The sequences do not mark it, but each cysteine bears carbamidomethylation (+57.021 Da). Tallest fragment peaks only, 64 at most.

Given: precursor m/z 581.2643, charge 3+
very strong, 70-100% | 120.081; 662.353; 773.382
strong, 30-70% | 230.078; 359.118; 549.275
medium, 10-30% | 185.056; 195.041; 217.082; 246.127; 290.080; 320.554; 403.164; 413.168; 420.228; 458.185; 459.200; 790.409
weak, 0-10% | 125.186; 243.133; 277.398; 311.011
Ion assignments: 120.081 (immonium F), 217.082 (int(DT)), 230.078 (b2), 243.133 (int(IE)), 290.080 (int(EC)), 359.118 (b3), 403.164 (int(IEC)), 420.228 (y3), 458.185 (b4), 549.275 (y4), 662.353 (y5), 773.382 (y6-NH3), 790.409 (y6)
Rank 1: DNEVMDTFQIECLK (almost certain, 99%)
Molecular formula: C73H116N18O27S2
Precursor mass error: +0.7 ppm
Cleavages seen: 7 of 13
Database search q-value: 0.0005
Stretches of unproven order: D1-N2, M5-F8, C12-K14

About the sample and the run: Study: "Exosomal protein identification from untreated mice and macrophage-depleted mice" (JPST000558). organism=Mus musculus. Sample details: material: plasma-derived exosomes; treatment: untreated. Proteolysis was carried out with trypsin. Acquisition instrument: Q Exactive.